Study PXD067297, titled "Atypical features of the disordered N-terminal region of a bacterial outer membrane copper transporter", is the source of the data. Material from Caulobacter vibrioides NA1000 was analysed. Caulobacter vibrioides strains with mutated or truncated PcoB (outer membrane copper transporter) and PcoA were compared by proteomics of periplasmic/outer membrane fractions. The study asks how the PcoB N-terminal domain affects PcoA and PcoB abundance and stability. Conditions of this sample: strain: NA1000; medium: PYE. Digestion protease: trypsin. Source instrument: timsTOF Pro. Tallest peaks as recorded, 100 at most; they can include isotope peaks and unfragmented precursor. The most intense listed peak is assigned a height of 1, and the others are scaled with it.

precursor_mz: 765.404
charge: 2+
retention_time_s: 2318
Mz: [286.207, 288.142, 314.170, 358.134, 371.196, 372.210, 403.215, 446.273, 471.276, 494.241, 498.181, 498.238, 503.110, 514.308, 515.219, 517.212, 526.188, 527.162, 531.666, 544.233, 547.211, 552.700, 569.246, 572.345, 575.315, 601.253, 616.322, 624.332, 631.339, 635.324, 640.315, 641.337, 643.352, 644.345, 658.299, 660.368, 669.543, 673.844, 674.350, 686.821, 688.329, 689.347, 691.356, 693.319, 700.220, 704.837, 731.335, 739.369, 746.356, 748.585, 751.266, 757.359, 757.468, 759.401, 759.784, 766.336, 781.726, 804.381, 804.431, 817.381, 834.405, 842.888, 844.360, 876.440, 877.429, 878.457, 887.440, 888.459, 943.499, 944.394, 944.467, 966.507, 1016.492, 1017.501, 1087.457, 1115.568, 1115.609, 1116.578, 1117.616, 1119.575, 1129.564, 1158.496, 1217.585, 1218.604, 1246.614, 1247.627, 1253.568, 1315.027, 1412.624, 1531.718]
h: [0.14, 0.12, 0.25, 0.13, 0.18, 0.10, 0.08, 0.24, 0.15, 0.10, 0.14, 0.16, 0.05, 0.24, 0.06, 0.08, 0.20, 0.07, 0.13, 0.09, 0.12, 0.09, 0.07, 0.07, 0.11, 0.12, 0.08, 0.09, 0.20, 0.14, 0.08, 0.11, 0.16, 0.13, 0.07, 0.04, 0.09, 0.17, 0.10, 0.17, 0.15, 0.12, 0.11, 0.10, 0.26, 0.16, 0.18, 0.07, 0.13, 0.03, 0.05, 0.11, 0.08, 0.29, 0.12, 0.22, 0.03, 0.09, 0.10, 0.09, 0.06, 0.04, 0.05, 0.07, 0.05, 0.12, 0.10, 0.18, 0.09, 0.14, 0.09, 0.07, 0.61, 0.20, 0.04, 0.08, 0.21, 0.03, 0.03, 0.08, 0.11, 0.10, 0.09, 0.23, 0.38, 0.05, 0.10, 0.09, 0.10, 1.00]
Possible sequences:
* LAVMVEQGALDEVR [0.90]
Modified residues: none
Bonds covered: 6 of 13
Protein's organism: Caulobacter vibrioides
Peaks accounted for: 631.339 -> y5 | 759.401 -> y7 | 1016.492 -> y9 | 1115.568 -> y10 | 1246.614 -> y11 | 514.308 -> b5 | 643.352 -> b6 | 371.196 -> y7-18^2+ | 1017.501 -> y9 13C | 1116.578 -> y10 13C | 1247.627 -> y11 13C